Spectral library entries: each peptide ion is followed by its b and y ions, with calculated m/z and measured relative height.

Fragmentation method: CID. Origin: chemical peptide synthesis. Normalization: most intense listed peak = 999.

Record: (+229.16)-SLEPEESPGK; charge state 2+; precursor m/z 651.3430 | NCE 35
204.134 83 y2
301.187 624 y3
317.202 55 b1
388.219 333 y4
430.286 83 b2
517.262 166 y5
559.329 819 b3
656.382 14 b4
743.357 319 y7
785.424 513 b5
872.400 28 y8
914.467 749 b6
985.484 55 y9
1001.499 999 b7
1155.573 83 b9

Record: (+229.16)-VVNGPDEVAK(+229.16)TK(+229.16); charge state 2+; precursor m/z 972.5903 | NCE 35
329.239 270 b1
376.276 120 y1
428.307 320 b2
477.323 210 y2
542.350 320 b3
567.368 290 y6²⁺
599.371 180 b4
673.408 100 y8²⁺
696.424 20 b5
701.919 270 y9²⁺
734.432 200 b10²⁺
758.940 280 y10²⁺
784.956 170 b11²⁺
808.475 330 y11²⁺
811.451 999 b6
834.581 290 y3
905.618 410 y4
940.494 330 b7
1004.687 290 y5
1039.562 220 b8
1110.599 150 b9
1133.729 989 y6
1248.756 40 y7
1345.809 260 y8
1402.831 390 y9
1467.857 140 b10
1516.874 380 y10
1568.905 70 b11
1615.942 330 y11

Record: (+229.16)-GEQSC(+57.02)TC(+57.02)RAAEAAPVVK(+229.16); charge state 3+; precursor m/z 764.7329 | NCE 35
287.192 20 b1
336.236 30 y4²⁺
371.755 20 y5²⁺
376.276 280 y1
416.234 110 b2
475.344 240 y2
542.832 20 y9²⁺
544.293 80 b3
574.413 60 y3
604.771 210 b8²⁺
620.882 60 y10²⁺
631.325 50 b4
640.290 60 b9²⁺
671.465 909 y4
675.808 140 b10²⁺
700.898 90 y11²⁺
740.330 410 b11²⁺
742.502 400 y5
751.422 70 y12²⁺
775.848 390 b12²⁺
791.356 60 b5
811.367 999 b13²⁺
813.540 300 y6
831.437 50 y13²⁺
859.893 130 b14²⁺
874.953 80 y14²⁺
892.403 50 b6
909.427 290 b15²⁺
938.982 240 y15²⁺
942.582 60 y7
958.961 290 b16²⁺
1003.503 30 y16²⁺
1013.619 80 y8
1052.434 40 b7
1084.656 100 y9
1479.652 20 b11
1550.689 20 b12
1621.726 90 b13
1817.847 10 b15

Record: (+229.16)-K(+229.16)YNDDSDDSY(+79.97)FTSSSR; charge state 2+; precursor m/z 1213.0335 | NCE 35
436.215 50 y4
537.263 999 y5
565.214 10 y9²⁺
587.428 150 b1
666.243 30 y11²⁺
684.331 50 y6
706.341 40 b8²⁺
723.756 10 y12²⁺
749.857 20 b9²⁺
750.491 60 b2
864.534 100 b3
871.372 30 b10²⁺
919.823 20 y15²⁺
927.361 50 y7
979.561 779 b4
995.430 50 b12²⁺
1014.393 549 y8
1038.946 20 b13²⁺
1082.462 10 b14²⁺
1094.588 829 b5
1125.978 60 b15²⁺
1129.420 480 y9
1181.620 130 b6
1244.447 20 y10
1296.647 460 b7
1331.479 450 y11
1411.674 430 b8
1446.506 270 y12
1561.533 30 y13
1675.576 20 y14
1741.736 50 b10
1838.639 30 y15

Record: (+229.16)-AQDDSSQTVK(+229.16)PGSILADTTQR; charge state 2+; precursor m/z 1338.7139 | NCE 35
404.225 10 y3
429.266 20 b2
505.273 300 y4
544.293 150 b3
620.300 40 y5
659.320 240 b4
691.337 20 y6
804.421 70 y7
833.384 30 b6
858.496 60 y14²⁺
880.465 20 b13²⁺
917.505 30 y8
961.442 80 b7
966.042 50 y16²⁺
1004.537 30 y9
1009.558 450 y17²⁺
1029.068 40 b16²⁺
1061.559 40 y10
1062.490 70 b8
1067.071 230 y18²⁺
1086.581 90 b17²⁺
1124.585 50 y19²⁺
1137.105 20 b18²⁺
1158.611 999 y11
1161.558 100 b9
1187.629 20 b19²⁺
1188.614 80 y20²⁺
1251.658 90 b20²⁺
1515.869 360 y12
1518.816 779 b10
1614.938 140 y13
1615.869 70 b11
1672.891 20 b12
1715.985 80 y14
1759.923 10 b13
1844.044 30 y15
1873.007 60 b14
1931.076 50 y16
1986.091 60 b15

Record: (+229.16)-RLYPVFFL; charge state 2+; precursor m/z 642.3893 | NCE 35
279.170 90 y2
380.239 40 b4²⁺
386.271 30 b1
426.239 20 y3
429.774 110 b5²⁺
499.355 20 b2
503.308 400 b6²⁺
576.842 999 b7²⁺
622.360 70 y5
662.419 130 b3
785.423 20 y6
858.540 170 b5
1005.608 280 b6
1152.677 30 b7

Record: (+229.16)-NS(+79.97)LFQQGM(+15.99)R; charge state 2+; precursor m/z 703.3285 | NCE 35
322.154 30 y2
344.213 280 b1
379.176 180 y3
507.234 290 y4
511.211 350 b2
531.726 10 y8²⁺
624.296 250 b3
635.293 400 y5
771.364 470 b4
782.361 559 y6
895.445 999 y7
899.423 440 b5
1027.481 300 b6
1062.444 90 y8
1084.503 60 b7
1231.538 120 b8

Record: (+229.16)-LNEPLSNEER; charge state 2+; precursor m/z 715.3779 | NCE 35
304.162 410 y2
343.254 210 b1
433.204 20 y3
457.297 230 b2
487.233 10 y8²⁺
544.254 20 y9²⁺
547.247 50 y4
586.340 909 b3
634.279 110 y5
683.393 470 b4
747.363 30 y6
796.477 330 b5
844.416 999 y7
883.509 150 b6
973.458 130 y8
997.552 140 b7
1087.501 440 y9
1126.594 669 b8
1255.637 320 b9